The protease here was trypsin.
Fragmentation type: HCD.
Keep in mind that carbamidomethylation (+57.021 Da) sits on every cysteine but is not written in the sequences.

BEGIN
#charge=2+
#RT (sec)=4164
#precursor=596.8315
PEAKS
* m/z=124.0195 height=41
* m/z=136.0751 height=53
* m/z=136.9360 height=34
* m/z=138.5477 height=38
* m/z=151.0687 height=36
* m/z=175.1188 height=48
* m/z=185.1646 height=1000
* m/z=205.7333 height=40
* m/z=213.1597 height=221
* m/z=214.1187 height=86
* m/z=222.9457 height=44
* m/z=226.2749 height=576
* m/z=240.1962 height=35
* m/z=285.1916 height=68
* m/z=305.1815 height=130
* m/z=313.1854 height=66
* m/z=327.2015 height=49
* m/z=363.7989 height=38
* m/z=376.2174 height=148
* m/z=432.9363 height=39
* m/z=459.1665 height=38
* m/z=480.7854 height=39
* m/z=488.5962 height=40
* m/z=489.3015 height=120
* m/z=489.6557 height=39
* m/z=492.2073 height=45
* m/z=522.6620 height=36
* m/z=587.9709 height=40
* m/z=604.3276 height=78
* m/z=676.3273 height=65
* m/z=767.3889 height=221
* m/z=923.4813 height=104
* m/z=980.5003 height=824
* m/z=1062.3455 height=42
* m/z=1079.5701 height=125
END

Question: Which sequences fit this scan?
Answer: IVGGVYDLATGK
Confidence in the match: secure

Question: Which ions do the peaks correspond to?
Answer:
136.0751	immonium Y
185.1646	a2
213.1597	b2
214.1187	int VGG
305.1815	y3
313.1854	int VGGV
327.2015	b4
376.2174	y4
489.3015	y5
604.3276	y6
767.3889	y7
923.4813	y9
980.5003	y10
1079.5701	y11

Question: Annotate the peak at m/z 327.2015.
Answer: The ion observed at m/z 327.2015 is b4. It represents the first 4 residues (IVGG), charge 1+.

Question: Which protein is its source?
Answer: Carbonic anhydrase (beta-CA2, Q39590, Chlamydomonas reinhardtii), residues 251 to 262 (shared; other genes: 3).

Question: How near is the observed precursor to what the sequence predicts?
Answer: Expected m/z 596.8322; deviation -1.2 ppm.